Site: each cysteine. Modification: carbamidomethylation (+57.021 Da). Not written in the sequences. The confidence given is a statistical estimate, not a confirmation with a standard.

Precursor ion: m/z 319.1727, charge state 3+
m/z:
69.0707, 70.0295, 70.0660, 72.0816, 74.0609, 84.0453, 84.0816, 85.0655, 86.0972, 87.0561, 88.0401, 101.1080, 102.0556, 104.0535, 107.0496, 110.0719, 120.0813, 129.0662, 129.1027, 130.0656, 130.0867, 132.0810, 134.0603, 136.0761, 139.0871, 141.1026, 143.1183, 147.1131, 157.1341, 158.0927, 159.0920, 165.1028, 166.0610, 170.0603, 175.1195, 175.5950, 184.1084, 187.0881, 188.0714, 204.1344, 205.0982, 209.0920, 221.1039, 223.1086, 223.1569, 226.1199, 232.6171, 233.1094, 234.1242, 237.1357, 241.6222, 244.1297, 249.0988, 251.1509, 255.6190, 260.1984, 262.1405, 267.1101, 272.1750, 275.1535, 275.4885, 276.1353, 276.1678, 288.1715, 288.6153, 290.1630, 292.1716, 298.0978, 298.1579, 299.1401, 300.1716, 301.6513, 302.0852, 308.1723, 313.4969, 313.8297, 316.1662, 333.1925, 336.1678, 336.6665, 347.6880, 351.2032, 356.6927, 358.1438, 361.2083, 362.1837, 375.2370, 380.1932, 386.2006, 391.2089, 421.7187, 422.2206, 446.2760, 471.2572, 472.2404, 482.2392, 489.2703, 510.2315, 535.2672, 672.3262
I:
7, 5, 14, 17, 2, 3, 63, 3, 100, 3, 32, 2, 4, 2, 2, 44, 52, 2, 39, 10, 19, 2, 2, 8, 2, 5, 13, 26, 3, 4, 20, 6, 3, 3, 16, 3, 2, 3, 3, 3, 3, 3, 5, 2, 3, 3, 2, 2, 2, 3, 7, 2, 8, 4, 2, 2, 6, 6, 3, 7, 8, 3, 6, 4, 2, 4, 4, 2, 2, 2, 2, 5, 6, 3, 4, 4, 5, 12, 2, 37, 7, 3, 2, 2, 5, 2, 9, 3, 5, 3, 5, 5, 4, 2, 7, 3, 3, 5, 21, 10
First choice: DKEHLWK
P(correct): 0.98
Elemental formula: C44H66N12O12 | Calculated monoisotopic mass: 954.4923 Da | Precursor error: +4.1 ppm | Share of listed intensity explained: 49% | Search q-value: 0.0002 | Neutral mass: 954.496 Da | Order not fixed by the main ion series: D1-K2
Peak identities: y1 = 147.1131 | y1^2 = 74.0609 | y2 = 333.1925 | y3 = 446.2760 | y4^2 = 292.1716 | y5^2 = 356.6927 | b2 = 244.1297 | b3^2 = 187.0881 | b4 = 510.2315 | b4^2 = 255.6190 | y1-H2O = 129.1027 | y1-NH3 = 130.0867 | y2-NH3 = 316.1662 | y5-H2O^2 = 347.6880 | b2-H2O = 226.1199 | a1 = 88.0401 | a4 = 482.2392 | parent-NH3^3 = 313.4969 | internal EHL-H2O = 362.1837 | internal EHL = 380.1932 | imm(E-H2O) = 84.0453 | imm(K-NH3) = 84.0816 | imm(L/I) = 86.0972 | imm(K) = 101.1080 | imm(E) = 102.0556 | imm(H) = 110.0719 | imm(W) = 159.0920 | parent-NH3^3+i = 313.8297

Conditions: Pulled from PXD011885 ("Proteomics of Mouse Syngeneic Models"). The sample material stems from Mus musculus. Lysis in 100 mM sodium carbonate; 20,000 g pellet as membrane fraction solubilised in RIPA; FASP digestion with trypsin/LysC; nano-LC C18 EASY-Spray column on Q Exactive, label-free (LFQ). Proteins were subjected to digestion with trypsin. Instrument = Q Exactive; fragmentation = HCD.